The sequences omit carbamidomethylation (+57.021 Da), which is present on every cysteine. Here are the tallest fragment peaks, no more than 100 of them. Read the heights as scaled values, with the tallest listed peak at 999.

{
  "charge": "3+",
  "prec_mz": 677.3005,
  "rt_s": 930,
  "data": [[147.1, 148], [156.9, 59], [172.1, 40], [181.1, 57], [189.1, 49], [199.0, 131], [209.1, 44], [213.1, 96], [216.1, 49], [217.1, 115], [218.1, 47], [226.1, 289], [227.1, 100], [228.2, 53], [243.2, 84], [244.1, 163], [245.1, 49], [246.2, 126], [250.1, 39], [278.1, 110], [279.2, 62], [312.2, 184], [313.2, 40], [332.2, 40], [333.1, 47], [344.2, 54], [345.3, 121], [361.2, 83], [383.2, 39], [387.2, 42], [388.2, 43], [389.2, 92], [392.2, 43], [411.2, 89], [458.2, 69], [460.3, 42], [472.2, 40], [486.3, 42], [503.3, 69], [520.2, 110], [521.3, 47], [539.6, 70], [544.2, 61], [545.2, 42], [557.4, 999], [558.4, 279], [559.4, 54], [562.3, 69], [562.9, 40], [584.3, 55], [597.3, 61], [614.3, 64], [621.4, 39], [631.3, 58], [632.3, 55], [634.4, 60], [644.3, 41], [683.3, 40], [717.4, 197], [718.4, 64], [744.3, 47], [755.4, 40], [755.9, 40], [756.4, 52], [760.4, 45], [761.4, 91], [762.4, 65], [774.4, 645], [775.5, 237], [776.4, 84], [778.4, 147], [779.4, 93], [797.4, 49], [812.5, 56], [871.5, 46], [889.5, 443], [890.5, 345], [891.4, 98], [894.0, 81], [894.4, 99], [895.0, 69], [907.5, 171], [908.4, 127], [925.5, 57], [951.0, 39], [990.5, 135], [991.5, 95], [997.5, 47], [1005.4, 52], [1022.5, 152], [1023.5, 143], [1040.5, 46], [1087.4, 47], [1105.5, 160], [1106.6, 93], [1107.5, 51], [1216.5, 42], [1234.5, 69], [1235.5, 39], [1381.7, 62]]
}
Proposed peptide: ENYNKFEDTDGCPDVVK [99%]
PTMs: only the fixed ones; Formula: C86H128N22O33S; Mass error: +3.0 ppm; Intensity explained: 56%; Bonds covered: 16 of 16; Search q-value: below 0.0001; Protein match: Thrombospondin type 3 repeat (Nmar_1527, A9A4W9); Location: 254-270
Fragment annotation: 147.1 -> y1 | 216.1 -> a2 | 226.1 -> b2-H2O | 244.1 -> b2 | 246.2 -> y2 | 345.3 -> y3 | 389.2 -> b3-H2O | 460.3 -> y4 | 503.3 -> b4-H2O | 557.4 -> y5 | 558.4 -> y5 iso1 | 631.3 -> b5-H2O | 717.4 -> y6 | 718.4 -> y6 iso1 | 755.4 -> y13^2 | 756.4 -> y7-H2O | 774.4 -> y7 | 775.5 -> y7 iso1 | 778.4 -> b6-H2O | 812.5 -> y14^2 | 871.5 -> y8-H2O | 889.5 -> y8 | 894.0 -> y15^2 | 907.5 -> b7-H2O | 925.5 -> b7 | 951.0 -> y16^2 | 990.5 -> y9 | 991.5 -> y9 iso1 | 1022.5 -> b8-H2O | 1040.5 -> b8 | 1105.5 -> y10 | 1106.6 -> y10 iso1 | 1216.5 -> y11-H2O | 1234.5 -> y11 | 1235.5 -> y11 iso1 | 1381.7 -> y12

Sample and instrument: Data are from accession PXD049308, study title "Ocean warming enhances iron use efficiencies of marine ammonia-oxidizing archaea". In terms of species, the sample is from Nitrosopumilus maritimus SCM1. The sample was digested using trypsin. The data come from Orbitrap Fusion. Expect fragment mass errors of up to 0.5 m/z.